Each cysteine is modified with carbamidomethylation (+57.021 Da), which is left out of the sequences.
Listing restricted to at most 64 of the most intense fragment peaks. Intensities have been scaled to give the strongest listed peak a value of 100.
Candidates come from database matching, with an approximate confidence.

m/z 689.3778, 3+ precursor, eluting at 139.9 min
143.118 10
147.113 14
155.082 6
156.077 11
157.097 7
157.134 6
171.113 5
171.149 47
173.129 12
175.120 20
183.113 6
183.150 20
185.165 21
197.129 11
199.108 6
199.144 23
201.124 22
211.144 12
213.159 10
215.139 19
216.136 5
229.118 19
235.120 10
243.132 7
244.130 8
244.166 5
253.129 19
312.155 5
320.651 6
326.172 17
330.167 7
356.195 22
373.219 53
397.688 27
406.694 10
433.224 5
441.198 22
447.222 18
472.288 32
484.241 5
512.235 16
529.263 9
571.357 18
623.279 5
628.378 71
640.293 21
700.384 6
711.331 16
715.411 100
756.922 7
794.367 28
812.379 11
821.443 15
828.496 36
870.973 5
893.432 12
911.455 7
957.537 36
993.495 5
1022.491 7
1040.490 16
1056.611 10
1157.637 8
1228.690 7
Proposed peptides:
1. VVPLDDAQATVEISGVVPTR (99%)
Modified residues: none
Formula: C90H152N24O31
Calculated mass: 2065.1055 Da
Backbone bonds with an ion: 11 of 19
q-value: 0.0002
Source protein: Laminin-like protein epi-1 (epi-1, Q21313)
Location: 1241-1260
Organism: Caenorhabditis elegans
Measured neutral mass: 2065.112 Da
Fragment matches:
int. GV: 157.097
int. PT-CO: 171.113
a2: 171.149
int. TV-CO: 173.129
y1: 175.120
int. TV-H2O: 183.113
int. PL-CO: 183.150
int. VP: 197.129
int. PT: 199.108
b2: 199.144
int. TV: 201.124
int. PL: 211.144
int. EI-CO: 215.139
int. LD: 229.118
int. EI: 243.132
int. SGV: 244.130
int. TVE-H2O: 312.155
int. PLD: 326.172
int. TVE: 330.167
y3-NH3: 356.195
y3: 373.219
int. PLDD: 441.198
y4: 472.288
int. PLDDA: 512.235
y5: 571.357
y6: 628.378
int. PLDDAQ: 640.293
y7: 715.411
y8: 828.496
y9: 957.537
b10-NH3: 993.495
y10: 1056.611
y12: 1228.690

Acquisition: Species listed for the study: Caenorhabditis elegans and Homo sapiens. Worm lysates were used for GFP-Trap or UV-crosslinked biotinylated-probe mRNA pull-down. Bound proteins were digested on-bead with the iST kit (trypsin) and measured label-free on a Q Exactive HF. The peptides come from proteins digested with trypsin. Fragmentation: HCD; instrument: Q Exactive HF.